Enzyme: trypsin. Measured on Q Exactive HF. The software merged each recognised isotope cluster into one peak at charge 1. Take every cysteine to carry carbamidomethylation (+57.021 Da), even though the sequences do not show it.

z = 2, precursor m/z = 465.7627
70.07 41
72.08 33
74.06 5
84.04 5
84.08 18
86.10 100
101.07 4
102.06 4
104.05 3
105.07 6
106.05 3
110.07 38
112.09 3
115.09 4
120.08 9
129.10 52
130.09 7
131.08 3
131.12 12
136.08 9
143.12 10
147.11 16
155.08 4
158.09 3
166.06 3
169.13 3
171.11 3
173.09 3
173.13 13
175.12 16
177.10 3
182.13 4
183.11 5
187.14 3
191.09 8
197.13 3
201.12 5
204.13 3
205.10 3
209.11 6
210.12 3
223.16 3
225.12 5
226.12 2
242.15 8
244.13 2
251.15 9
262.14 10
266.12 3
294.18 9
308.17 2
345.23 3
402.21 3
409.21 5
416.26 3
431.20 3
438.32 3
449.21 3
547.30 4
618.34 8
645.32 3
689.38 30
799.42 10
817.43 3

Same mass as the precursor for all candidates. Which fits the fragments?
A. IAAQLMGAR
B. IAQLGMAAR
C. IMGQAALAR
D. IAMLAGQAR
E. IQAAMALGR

E = IQAAMALGR. Ion matches (b and y): 4 for A, 4 for B, 3 for C, 3 for D and 8 for E.

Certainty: 0.99
Peak annotations: 84.04 = imm(Q-NH3) | 86.10 = imm(L/I) | 101.07 = imm(Q) | 104.05 = imm(M) | 112.09 = imm(R-NH3) | 158.09 = y1-NH3+ | 175.12 = y1+ | 225.12 = b2-NH3+ | 242.15 = b2+ | 345.23 = y3+ | 416.26 = y4+ | 547.30 = y5+ | 618.34 = y6+ | 689.38 = y7+ | 817.43 = y8+